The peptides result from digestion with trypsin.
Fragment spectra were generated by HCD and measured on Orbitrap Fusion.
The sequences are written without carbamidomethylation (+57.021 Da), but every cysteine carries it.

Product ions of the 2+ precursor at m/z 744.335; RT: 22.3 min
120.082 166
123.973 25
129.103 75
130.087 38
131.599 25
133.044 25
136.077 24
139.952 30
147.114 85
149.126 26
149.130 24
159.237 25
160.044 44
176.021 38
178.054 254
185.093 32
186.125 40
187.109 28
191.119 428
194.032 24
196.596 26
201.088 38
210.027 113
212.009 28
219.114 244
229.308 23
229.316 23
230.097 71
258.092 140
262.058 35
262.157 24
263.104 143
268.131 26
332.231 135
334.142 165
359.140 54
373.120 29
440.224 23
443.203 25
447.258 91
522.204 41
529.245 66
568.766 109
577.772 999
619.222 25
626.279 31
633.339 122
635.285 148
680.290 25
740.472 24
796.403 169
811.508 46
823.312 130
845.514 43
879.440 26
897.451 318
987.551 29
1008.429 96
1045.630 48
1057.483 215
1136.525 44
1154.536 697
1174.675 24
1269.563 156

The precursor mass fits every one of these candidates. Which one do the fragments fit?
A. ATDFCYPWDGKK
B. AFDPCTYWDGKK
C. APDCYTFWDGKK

Pick B, AFDPCTYWDGKK. In terms of matched b and y ions, the counts are 4 for A, 14 for B and 4 for C.

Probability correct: 99%
Ions assigned:
mz,ion
147.114,y1 +K
332.231,y3 +GK
447.258,y4 +D
633.339,y5 +W
796.403,y6 +Y
897.451,y7 +T
1057.483,y8 +C
529.245,y8²⁺
1154.536,y9 +P
577.772,y9²⁺
1269.563,y10 +D
635.285,y10²⁺
219.114,b2 +AF
334.142,b3 +D
129.103,y1-H2O
130.087,y1-NH3
879.440,y7-H2O
440.224,y7-H2O²⁺
1136.525,y9-H2O
568.766,y9-H2O²⁺
626.279,y10-H2O²⁺
191.119,a2
186.125,internal GK
230.097,internal PC-CO
258.092,internal PC
263.104,internal FD
359.140,internal PCT
373.120,internal DPC
522.204,internal PCTY
823.312,internal PCTYWD
120.082,immonium F
133.044,immonium C(cam)
136.077,immonium Y